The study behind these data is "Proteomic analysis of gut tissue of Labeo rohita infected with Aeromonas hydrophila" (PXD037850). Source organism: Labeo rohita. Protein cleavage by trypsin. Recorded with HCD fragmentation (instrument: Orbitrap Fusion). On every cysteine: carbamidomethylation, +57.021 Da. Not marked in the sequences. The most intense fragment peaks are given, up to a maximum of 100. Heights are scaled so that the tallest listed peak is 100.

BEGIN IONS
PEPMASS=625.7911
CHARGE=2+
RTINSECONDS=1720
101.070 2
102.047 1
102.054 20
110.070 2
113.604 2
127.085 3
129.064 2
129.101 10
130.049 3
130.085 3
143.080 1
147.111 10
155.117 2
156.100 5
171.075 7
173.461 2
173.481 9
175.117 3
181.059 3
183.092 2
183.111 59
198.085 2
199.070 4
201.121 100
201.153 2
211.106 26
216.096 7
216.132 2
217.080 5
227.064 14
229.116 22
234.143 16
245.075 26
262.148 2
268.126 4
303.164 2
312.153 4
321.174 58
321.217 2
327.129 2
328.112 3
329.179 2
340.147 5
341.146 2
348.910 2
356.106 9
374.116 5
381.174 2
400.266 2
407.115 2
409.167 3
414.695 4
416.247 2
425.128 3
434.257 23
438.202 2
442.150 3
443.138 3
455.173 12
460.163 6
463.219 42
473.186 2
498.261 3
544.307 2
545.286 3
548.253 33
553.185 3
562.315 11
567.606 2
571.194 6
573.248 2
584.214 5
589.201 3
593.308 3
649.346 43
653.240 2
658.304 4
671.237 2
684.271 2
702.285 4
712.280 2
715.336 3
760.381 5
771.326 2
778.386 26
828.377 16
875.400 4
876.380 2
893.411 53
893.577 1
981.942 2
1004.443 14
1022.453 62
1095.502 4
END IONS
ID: EVEDESQISSK
Chance of being right: 0.99
Alternatives: none
PTMs: none; Formula: C50H83N13O24; Intensity explained: 69%; Bond coverage: 9 of 10; Precursor neutral mass: 1249.568 Da; Order not fixed by the main ion series: E1-V2
Ions assigned: imm(Q) (101.07), a1+ (102.05), y1-H2O+ (129.10), y1-NH3+ (130.09), y1+ (147.11), int. SQ-H2O (198.09), int. ES-H2O (199.07), a2+ (201.12), b2-H2O+ (211.11), int. SQ (216.10), y2-H2O+ (216.13), int. ES (217.08), int. ED-H2O (227.06), b2+ (229.12), y2+ (234.14), int. ED (245.08), y3-H2O+ (303.16), y3+ (321.17), int. SQI (329.18), b3-H2O+ (340.15), int. EDE-H2O (356.11), int. EDE (374.12), y4-H2O+ (416.25), y4+ (434.26), y8-H2O++ (438.20), b4-H2O+ (455.17), int. DESQ (460.16), b4+ (473.19), y5-H2O+ (544.31), y5-NH3+ (545.29), y5+ (562.32), b5-H2O+ (584.21), y6+ (649.35), y7-H2O+ (760.38), y7+ (778.39), y8-H2O+ (875.40), y8-NH3+ (876.38), y8+ (893.41), y9-H2O+ (1004.44), y9+ (1022.45)